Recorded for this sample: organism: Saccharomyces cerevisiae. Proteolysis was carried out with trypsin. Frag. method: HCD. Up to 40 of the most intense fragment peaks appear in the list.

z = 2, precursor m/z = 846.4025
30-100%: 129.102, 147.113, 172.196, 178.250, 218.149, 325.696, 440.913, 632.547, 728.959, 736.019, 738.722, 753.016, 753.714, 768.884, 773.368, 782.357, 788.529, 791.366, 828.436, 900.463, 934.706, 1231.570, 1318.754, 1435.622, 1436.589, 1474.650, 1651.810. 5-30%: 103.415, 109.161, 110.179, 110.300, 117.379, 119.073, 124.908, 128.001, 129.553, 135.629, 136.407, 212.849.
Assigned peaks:
m/z 147.113: y1 +K
m/z 218.149: y2 +A
m/z 791.366: y7
m/z 1435.622: y12
m/z 782.357: y13++ +K
m/z 773.368: b6
m/z 1474.650: b12
m/z 129.102: y1-H2O
Proposed sequence: KKEEEEQLSEEDAK
Estimated probability: 90%
PTMs: none; Theoretical neutral mass: 1690.7897 Da; Matched intensity: 30%; Bonds covered: 6 of 13; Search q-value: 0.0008; Precursor neutral mass: 1690.790 Da